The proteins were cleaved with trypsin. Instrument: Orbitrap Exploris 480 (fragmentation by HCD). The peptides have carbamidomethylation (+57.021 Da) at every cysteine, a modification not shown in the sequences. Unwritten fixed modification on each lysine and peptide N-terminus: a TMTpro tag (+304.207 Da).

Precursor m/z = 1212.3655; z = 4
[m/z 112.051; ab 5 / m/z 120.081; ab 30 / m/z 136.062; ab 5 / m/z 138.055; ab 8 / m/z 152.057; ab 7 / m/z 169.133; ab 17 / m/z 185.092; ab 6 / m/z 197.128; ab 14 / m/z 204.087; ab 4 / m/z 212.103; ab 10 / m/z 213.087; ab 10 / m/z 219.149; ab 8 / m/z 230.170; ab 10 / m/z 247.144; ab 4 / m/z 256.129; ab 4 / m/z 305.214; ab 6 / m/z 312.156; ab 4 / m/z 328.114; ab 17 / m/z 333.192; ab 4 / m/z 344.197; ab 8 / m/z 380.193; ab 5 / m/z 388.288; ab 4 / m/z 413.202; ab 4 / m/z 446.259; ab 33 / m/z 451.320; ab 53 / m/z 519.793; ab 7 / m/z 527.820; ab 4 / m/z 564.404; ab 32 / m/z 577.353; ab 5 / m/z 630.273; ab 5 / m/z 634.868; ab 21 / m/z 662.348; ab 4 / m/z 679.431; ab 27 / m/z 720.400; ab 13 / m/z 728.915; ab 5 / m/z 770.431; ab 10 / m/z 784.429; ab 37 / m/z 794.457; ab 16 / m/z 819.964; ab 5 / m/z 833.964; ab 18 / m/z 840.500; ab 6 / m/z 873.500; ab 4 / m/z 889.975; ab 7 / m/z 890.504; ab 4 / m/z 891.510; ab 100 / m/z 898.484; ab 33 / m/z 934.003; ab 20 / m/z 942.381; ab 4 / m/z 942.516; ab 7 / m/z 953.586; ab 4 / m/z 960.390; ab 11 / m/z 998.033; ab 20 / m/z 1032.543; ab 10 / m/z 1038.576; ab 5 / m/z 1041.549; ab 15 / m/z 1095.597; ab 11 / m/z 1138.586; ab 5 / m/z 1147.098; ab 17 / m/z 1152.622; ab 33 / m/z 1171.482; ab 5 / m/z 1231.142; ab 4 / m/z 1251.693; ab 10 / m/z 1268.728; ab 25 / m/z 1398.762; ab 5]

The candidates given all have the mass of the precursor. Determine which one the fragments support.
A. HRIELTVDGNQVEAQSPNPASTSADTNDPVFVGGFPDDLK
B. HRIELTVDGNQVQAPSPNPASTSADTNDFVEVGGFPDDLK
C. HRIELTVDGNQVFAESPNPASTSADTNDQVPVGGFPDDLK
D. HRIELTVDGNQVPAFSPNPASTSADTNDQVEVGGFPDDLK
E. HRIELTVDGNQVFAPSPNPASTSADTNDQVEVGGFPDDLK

Option A.

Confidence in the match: near certain
Fragment ions: {"imm(F)": 120.081, "PV-28 internal": 169.133, "SP internal": 185.092, "PV internal": 197.128, "PN internal": 212.103, "DP internal": 213.087, "VF-28 internal": 219.149, "VF internal": 247.144, "PAS internal": 256.129, "intact tag": 305.214, "DPV internal": 312.156, "PDD internal": 328.114, "PVF internal": 344.197, "PNPA internal": 380.193, "y5^2+": 446.259, "y1": 451.320, "y6^2+": 519.793, "b6^2+": 527.820, "y2": 564.404, "b7^2+": 577.353, "b8^2+": 634.868, "y3": 679.431, "b10^2+": 720.400, "b11^2+": 784.429, "y4": 794.457, "b12^2+": 833.964, "b4": 840.500, "y5-18": 873.500, "b13-17^2+": 889.975, "y5": 891.510, "b13^2+": 898.484, "b14^2+": 934.003, "b5": 953.586, "b15^2+": 998.033, "b16-18^2+": 1032.543, "y6": 1038.576, "b16^2+": 1041.549, "y7": 1095.597, "b18-17^2+": 1138.586, "b18^2+": 1147.098, "y8": 1152.622, "b20^2+": 1231.142, "y9": 1251.693, "b8": 1268.728, "y10": 1398.762}